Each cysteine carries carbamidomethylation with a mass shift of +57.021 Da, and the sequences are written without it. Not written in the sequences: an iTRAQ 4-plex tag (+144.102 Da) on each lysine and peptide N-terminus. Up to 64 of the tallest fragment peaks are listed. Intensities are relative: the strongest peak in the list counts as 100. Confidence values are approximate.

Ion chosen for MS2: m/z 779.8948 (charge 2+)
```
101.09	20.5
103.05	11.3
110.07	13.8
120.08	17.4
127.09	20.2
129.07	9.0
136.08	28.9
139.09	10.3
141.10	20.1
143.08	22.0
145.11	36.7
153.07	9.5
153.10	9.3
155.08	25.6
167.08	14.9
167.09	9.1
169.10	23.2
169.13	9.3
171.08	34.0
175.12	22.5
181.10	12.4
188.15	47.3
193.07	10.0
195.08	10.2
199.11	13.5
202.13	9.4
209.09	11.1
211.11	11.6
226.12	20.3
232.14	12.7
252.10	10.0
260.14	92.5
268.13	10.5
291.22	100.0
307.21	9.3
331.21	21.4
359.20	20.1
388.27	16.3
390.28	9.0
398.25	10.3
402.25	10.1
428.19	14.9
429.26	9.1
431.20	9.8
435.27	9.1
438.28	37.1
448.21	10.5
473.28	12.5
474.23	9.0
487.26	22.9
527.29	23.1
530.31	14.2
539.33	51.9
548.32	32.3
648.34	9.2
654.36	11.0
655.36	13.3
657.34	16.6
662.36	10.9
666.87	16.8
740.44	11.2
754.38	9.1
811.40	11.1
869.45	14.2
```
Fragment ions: 291.22 (y1 +K), 438.28 (y2 +F), 539.33 (y3 +T), 654.36 (y4 +D), 869.45 (y6 +SQ), 260.14 (b1 +D), 359.20 (b2 +V), 527.29 (b4 +PA), 232.14 (a1), 331.21 (a2), 120.08 (F immonium), 136.08 (Y immonium), 145.11 (intact tag)
Best candidate: DVPAYSQDTFK 0.90
Chemical formula: C65[13C]6H107N15[15N]2O22
Precursor error: -10.8 ppm
Explained intensity: 38%
Backbone bonds with an ion: 8 of 10
Organism: Homo sapiens
Measured neutral mass: 1557.775 Da

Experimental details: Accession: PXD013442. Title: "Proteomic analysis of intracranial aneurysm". The sample originates from Homo sapiens. Sample details: material: brain vessel tissue; groups in itraq mix: control and three intracranial aneurysm subgroups (pooled). The digesting enzyme was trypsin. Instrument: LTQ Orbitrap (fragmentation by HCD).